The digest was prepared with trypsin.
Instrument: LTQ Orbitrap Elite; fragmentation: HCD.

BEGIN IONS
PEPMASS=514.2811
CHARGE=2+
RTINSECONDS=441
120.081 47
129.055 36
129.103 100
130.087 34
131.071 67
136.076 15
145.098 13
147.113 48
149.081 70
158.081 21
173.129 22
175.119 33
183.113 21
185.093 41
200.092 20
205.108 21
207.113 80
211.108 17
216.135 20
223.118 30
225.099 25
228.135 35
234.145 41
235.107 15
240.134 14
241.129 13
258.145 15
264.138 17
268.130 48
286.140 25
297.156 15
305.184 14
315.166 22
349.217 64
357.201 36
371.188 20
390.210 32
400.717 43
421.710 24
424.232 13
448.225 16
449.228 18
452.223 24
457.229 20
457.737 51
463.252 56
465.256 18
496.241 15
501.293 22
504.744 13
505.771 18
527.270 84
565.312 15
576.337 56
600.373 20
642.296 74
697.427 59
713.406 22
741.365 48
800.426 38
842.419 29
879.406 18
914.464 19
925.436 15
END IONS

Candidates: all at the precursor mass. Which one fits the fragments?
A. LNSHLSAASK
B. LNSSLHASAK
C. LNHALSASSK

Choice A, LNSHLSAASK. Count the b and y ions that match: 14 for A, 10 for B and 7 for C.

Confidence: almost certain, 99%
Peak identities: {"y1": 147.113, "y2": 234.145, "y3": 305.184, "y5": 463.252, "y6": 576.337, "y7++": 357.201, "y8": 800.426, "y8++": 400.717, "y9": 914.464, "y9++": 457.737, "b2": 228.135, "b3": 315.166, "b4": 452.223, "b5": 565.312, "y1-H2O": 129.103, "y1-NH3": 130.087, "y2-H2O": 216.135, "y9-NH3++": 449.228, "b2-NH3": 211.108, "b3-H2O": 297.156, "a4": 424.232, "p-NH3++": 505.771}